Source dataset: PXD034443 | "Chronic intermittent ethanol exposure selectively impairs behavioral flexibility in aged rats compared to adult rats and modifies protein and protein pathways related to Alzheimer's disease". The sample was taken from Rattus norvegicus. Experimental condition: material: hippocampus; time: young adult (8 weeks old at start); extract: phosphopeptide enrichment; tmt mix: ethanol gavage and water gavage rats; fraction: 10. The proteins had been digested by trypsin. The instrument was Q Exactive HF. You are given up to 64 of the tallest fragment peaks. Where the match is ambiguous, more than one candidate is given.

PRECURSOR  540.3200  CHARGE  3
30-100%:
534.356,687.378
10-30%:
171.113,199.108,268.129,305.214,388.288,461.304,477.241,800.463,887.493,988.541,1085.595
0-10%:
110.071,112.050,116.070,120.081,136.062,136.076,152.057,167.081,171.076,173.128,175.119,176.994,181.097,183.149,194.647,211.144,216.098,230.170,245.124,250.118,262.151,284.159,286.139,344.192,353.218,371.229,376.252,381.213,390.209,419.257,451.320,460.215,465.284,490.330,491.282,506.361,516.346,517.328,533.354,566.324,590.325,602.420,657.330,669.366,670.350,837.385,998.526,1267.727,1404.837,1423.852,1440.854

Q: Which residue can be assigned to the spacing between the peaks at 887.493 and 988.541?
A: The gap is 101.048, which matches threonine (T), residue mass 101.048.

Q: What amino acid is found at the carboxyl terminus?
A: Arginine, symbol R.

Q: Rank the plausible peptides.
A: TK[+304.2071]PTSLPISQSR - 0.99

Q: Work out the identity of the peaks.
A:
171.113  internal PT-CO
175.119  y1
181.097  internal PT-H2O
183.149  internal LP-CO
199.108  internal PT
211.144  internal LP
216.098  internal SQ
245.124  y2-NH3
262.151  y2
268.129  internal PTS-H2O
286.139  internal PTS
305.214  cleaved tag
344.192  y6++
390.209  y3
460.215  y4-NH3
477.241  y4
506.361  a2
516.346  b2-H2O
517.328  b2-NH3
534.356  b2
590.325  y5
669.366  y6-H2O
670.350  y6-NH3
687.378  y6
800.463  y7
887.493  y8
988.541  y9
1085.595  y10

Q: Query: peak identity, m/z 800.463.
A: Ion y7 is the peak at m/z 800.463: the last 7 residues (LPISQSR), charge 1+.

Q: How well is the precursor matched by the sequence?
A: From the calculated m/z, 540.3198, an error of +0.4 ppm follows.

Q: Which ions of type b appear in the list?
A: b2.

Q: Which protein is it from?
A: Protein piccolo (Pclo, Q9JKS6), residues 4283 to 4294.